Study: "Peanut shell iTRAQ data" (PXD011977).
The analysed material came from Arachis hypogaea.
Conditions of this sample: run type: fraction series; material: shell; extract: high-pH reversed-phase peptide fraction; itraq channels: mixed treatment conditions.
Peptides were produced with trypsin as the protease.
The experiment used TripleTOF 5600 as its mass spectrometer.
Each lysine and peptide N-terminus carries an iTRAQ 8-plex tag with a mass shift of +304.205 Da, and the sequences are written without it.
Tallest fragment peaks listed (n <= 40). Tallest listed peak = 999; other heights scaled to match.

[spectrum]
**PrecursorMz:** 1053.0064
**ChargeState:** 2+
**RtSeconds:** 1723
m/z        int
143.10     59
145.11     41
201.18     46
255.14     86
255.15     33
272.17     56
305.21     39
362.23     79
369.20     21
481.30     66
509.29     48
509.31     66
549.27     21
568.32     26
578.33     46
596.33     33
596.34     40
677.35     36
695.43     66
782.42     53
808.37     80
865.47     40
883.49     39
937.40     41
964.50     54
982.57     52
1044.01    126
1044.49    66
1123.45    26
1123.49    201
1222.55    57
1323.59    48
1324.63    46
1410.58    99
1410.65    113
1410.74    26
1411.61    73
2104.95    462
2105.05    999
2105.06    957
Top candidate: GFSVSTVGEEMQYNPR
Est. probability: 0.99
Competing matches: none close
PTMs: only the fixed ones
Intensity explained: 27%
Precursor neutral mass: 2103.998 Da
Order taken from the database: G1-F2, G8-E9, M11-Q12, Y13-N14, P15-R16
Assigned peaks: [(1123.49, "y_9"), (1044.01, "precursor-H2O²⁺"), (1410.65, "y_12"), (255.14, "y_2-NH3"), (808.37, "y_6"), (1044.49, "precursor-NH3²⁺"), (481.30, "a_2"), (509.31, "b_2"), (1222.55, "y_10"), (272.17, "y_2"), (982.57, "b_7"), (1323.59, "y_11"), (578.33, "b_3-H2O"), (937.40, "y_7"), (865.47, "b_6-H2O"), (596.34, "b_3"), (883.49, "b_6"), (549.27, "y_4")]